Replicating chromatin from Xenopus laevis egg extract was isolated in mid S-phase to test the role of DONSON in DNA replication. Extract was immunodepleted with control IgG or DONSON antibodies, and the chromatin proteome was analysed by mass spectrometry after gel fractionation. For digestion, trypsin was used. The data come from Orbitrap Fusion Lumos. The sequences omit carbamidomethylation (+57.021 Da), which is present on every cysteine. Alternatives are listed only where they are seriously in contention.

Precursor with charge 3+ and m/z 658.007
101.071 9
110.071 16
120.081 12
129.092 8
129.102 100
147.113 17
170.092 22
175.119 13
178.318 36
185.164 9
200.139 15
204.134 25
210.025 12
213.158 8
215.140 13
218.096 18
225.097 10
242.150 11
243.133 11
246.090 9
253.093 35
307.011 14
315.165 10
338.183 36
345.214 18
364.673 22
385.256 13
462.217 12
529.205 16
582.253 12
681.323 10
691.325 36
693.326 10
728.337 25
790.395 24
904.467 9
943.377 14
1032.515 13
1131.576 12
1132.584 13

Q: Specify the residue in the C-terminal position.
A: Lysine (K).

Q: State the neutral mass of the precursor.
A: Multiplying (m/z − 1.00728) by 3 gives a neutral mass of 1970.999 Da.

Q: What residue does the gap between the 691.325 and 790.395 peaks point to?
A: The gap comes to 99.070. The residue that fits is valine (V), residue mass 99.068.

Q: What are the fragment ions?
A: 147.113 y1, 204.134 y2, 462.217 y4, 691.325 y6, 790.395 y7, 1032.515 y9, 200.139 b2, 315.165 b3, 728.337 b6, 364.673 b6^2, 129.102 y1-H2O, 529.205 internal-DEFH, 101.071 imm Q, 110.071 imm H, 120.081 imm F

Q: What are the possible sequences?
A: AKDEFHIVEIVTQEEGK, probability 99%

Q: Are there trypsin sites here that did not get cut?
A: Yes: after K2 (1 in all).

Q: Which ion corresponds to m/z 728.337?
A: The peak at m/z 728.337 comes from b6, that is, the first 6 residues (AKDEFH), charge 1+.